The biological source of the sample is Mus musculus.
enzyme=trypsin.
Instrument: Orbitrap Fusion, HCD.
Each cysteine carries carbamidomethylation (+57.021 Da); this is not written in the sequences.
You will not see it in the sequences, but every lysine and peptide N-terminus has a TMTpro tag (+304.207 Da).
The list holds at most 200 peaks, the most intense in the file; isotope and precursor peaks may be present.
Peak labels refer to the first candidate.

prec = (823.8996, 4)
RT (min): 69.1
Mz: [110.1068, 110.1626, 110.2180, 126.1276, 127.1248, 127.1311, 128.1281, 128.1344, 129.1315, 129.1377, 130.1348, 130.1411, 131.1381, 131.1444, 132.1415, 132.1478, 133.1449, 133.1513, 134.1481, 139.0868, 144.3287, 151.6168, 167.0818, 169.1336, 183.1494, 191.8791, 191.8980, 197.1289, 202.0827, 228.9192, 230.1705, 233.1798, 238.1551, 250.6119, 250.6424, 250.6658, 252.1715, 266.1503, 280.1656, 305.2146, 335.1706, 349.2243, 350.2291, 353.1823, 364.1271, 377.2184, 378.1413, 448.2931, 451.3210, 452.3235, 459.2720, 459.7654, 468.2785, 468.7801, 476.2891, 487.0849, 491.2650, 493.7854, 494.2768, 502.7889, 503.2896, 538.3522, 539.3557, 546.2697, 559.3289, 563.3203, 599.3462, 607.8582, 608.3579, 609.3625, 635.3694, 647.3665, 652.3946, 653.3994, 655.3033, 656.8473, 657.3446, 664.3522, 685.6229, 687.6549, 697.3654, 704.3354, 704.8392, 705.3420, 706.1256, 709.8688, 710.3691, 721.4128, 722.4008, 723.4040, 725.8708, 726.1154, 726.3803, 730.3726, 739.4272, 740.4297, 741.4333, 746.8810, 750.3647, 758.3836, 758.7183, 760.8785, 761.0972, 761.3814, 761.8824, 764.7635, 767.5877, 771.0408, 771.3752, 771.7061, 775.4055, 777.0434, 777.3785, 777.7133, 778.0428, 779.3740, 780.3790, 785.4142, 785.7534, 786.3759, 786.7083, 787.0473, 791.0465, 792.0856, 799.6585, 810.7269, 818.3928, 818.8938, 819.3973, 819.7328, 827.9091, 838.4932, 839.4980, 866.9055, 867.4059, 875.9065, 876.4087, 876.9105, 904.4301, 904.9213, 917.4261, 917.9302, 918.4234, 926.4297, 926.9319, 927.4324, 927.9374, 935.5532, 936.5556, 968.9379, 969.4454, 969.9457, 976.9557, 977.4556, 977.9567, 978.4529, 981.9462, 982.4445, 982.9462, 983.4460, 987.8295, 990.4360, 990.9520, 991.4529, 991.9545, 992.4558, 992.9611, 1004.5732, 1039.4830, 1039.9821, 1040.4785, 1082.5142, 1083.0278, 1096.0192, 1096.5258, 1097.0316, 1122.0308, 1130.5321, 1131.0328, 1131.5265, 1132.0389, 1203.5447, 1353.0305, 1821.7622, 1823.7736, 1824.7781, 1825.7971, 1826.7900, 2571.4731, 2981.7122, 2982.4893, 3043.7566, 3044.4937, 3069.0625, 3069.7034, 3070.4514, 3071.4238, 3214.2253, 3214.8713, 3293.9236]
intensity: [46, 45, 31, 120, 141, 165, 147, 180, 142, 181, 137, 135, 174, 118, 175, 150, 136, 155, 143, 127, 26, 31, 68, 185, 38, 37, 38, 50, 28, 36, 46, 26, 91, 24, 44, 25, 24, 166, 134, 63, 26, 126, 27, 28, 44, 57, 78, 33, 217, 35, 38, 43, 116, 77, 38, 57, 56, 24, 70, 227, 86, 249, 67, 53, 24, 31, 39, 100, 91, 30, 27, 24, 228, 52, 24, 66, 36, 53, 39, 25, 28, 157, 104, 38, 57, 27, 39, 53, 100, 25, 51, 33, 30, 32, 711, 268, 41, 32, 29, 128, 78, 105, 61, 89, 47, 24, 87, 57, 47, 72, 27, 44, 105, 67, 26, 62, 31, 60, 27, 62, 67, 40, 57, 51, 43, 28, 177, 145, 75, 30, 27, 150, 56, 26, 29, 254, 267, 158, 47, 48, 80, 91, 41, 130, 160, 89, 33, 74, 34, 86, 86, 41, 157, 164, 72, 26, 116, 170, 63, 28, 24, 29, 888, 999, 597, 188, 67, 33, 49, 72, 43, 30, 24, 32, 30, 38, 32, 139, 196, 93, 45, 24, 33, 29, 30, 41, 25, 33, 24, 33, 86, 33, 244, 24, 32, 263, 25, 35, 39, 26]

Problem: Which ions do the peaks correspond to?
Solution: 126.1276 reporter, 127.1248 reporter, 127.1311 reporter, 128.1281 reporter, 128.1344 reporter, 129.1315 reporter, 129.1377 reporter, 130.1348 reporter, 130.1411 reporter, 131.1381 reporter, 131.1444 reporter, 132.1415 reporter, 132.1478 reporter, 133.1449 reporter, 133.1513 reporter, 134.1481 reporter, 169.1336 int(PV-28), 197.1289 int(PV), 202.0827 int(SN), 305.2146 intact tag, 364.1271 int(S[Phospho]PV), 378.1413 int(PLS[Phospho]), 451.3210 y1, 452.3235 y1 isotope, 459.2720 y6-18^2+, 459.7654 y6-17^2+, 468.2785 y6^2+, 468.7801 y6^2+ isotope, 502.7889 y7-98^2+, 503.2896 y7-98^2+ isotope, 538.3522 y2, 539.3557 y2 isotope, 559.3289 y8-98^2+, 607.8582 y9-98^2+, 608.3579 y9-98^2+ isotope, 635.3694 y3-17, 652.3946 y3, 653.3994 y3 isotope, 656.8473 y9^2+, 657.3446 y9^2+ isotope, 664.3522 b3, 704.3354 b9^2+, 704.8392 b9^2+ isotope, 705.3420 b9^2+ 2nd isotope, 721.4128 y4-18, 722.4008 y4-17, 723.4040 y4-17 isotope, 739.4272 y4, 740.4297 y4 isotope, 741.4333 y4 2nd isotope, 760.8785 b10^2+, 761.3814 b10^2+ isotope, 761.8824 b10^2+ 2nd isotope, 779.3740 b4, 780.3790 b4 isotope, 818.3928 b11^2+, 818.8938 b11^2+ isotope, 819.3973 b11^2+ 2nd isotope, 838.4932 y5, 839.4980 y5 isotope, 866.9055 b12-18^2+, 867.4059 b12-18^2+ isotope, 875.9065 b12^2+, 876.4087 b12^2+ isotope, 876.9105 b12^2+ 2nd isotope, 917.4261 b13-18^2+, 917.9302 b13-18^2+ isotope, 926.4297 b13^2+, 926.9319 b13^2+ isotope, 927.4324 b13^2+ 2nd isotope, 927.9374 b13^2+ 3rd isotope, 935.5532 y6, 936.5556 y6 isotope, 981.9462 b14-18^2+, 982.4445 b14-17^2+, 982.9462 b14-17^2+ isotope, 983.4460 b14-17^2+ 2nd isotope, 990.9520 b14^2+, 991.4529 b14^2+ isotope, 991.9545 b14^2+ 2nd isotope, 992.4558 b14^2+ 3rd isotope, 1004.5732 y7-98, 1039.4830 b15^2+, 1039.9821 b15^2+ isotope, 1040.4785 b15^2+ 2nd isotope, 1096.0192 b16^2+, 1096.5258 b16^2+ isotope, 1097.0316 b16^2+ 2nd isotope, 1130.5321 b17-98^2+, 1131.0328 b17-98^2+ isotope, 1131.5265 b17-98^2+ 2nd isotope

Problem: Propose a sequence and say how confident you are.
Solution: TEEDRENTQIDDTEPLS[Phospho]PVSNSK
How sure: 0.99
Alternatives: none

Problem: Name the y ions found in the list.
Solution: y1, y2, y3, y4, y5, y6 and y9.

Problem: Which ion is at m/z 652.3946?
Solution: Ion y3 is the peak at m/z 652.3946: the last 3 residues (NSK), charge 1+.

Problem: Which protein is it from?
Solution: TP53-binding protein 1 (Tp53bp1, P70399), residues 536 to 558 (shared; other genes: 1).